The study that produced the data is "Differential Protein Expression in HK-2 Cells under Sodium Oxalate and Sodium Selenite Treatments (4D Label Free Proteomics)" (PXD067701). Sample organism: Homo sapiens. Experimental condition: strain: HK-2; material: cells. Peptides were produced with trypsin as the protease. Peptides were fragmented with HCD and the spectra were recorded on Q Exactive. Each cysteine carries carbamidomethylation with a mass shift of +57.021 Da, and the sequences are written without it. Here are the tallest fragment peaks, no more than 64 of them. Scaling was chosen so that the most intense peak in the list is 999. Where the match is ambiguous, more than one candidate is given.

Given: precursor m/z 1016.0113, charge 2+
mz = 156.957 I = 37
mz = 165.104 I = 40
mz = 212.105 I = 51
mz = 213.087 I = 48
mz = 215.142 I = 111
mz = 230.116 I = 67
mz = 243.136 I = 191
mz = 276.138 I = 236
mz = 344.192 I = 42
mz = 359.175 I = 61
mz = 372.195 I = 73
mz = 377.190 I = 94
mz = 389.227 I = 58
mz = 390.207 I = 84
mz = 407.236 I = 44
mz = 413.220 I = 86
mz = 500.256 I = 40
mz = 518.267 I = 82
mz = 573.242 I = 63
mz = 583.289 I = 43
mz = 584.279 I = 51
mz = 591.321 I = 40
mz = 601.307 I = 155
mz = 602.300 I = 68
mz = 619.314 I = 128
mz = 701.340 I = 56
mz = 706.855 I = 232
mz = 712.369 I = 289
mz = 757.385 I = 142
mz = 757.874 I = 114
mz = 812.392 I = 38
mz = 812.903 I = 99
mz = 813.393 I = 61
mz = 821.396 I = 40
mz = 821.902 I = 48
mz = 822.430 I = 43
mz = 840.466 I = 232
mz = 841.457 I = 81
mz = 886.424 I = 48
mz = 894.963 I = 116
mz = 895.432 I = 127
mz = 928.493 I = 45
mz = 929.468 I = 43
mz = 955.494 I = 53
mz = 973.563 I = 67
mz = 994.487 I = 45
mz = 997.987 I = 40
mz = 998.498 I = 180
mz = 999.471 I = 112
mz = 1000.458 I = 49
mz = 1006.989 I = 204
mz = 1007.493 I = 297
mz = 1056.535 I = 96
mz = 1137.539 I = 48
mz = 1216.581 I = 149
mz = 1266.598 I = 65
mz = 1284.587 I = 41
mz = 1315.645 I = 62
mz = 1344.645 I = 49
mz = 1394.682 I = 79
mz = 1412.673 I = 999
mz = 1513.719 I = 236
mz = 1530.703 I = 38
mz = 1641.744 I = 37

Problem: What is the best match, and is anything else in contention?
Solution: {"ELFQTPVCTDKPTTHEK": "secure"}

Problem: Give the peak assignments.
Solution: 413.220 [y3+]; 712.369 [y6+]; 840.466 [y7+]; 955.494 [y8+]; 1056.535 [y9+]; 1216.581 [y10+]; 1315.645 [y11+]; 1412.673 [y12+]; 706.855 [y12++]; 1513.719 [y13+]; 757.385 [y13++]; 821.396 [y14++]; 243.136 [b2+]; 390.207 [b3+]; 518.267 [b4+]; 619.314 [b5+]; 1394.682 [y12-H2O+]; 812.392 [y14-H2O++]; 812.903 [y14-NH3++]; 886.424 [y15-NH3++]; 372.195 [b3-H2O+]; 500.256 [b4-H2O+]; 601.307 [b5-H2O+]; 215.142 [a2+]; 591.321 [a5+]; 1006.989 [prec-H2O++]; 1007.493 [prec-NH3++]; 212.105 [int QT-H2O]; 230.116 [int QT]; 276.138 [int FQ]; 573.242 [int PVCTD]; 701.340 [int PVCTDK]; 821.902 [y14++ isotope]

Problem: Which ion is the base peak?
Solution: What appears at m/z 1412.673 is y12+, namely the last 12 residues (PVCTDKPTTHEK), charge 1+.

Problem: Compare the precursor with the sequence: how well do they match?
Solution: Calc. m/z 1015.9962, error +14.8 ppm.

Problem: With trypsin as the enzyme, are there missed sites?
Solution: None.